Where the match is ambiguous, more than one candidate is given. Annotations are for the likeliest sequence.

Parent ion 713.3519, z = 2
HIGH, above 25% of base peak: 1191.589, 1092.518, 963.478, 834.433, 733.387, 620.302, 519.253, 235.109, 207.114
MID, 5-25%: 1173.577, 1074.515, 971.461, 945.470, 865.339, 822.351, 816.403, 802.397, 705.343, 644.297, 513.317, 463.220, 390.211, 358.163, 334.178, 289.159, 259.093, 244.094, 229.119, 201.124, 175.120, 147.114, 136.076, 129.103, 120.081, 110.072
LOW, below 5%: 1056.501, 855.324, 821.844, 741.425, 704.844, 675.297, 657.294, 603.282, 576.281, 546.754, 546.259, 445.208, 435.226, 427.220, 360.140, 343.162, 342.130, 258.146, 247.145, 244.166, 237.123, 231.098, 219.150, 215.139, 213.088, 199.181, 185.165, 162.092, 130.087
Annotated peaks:
y(1)	175.12
y(3)	390.21
y(4)	519.25
y(5)	620.30
y(6)	733.39
y(7)	834.43
y(8)	963.48
y(9)	1092.52
y(10)	1191.59
b(2)	235.11
b(3)	334.18
b(4)	463.22
y(8)-18	945.47
y(9)-18	1074.52
y(10)-18	1173.58
b(4)-18	445.21
b(6)-18	675.30
a(2)	207.11
a(4)	435.23
int. VE-28	201.12
int. ET-18	213.09
int. TL	215.14
int. FV-28	219.15
int. VE	229.12
int. ET	231.10
int. FV	247.15
int. EE	259.09
int. EET-18	342.13
int. VEE	358.16
int. EET	360.14
immonium F	120.08
Candidate: SFVEETLTETNR
Est. probability: 99%
Chemical formula: C60H96N16O24; Theoretical neutral mass: 1424.6783 Da; Precursor mass error: +7.6 ppm; Protein: Serine/threonine-protein phosphatase 6 regulatory subunit 2 (PPP6R2, O75170); Location: 517-528; Neutral mass: 1424.689 Da; Residues whose order the peaks leave open: S1-F2, T10-N11

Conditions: Sample from Homo sapiens. Ion dissociation was performed by HCD.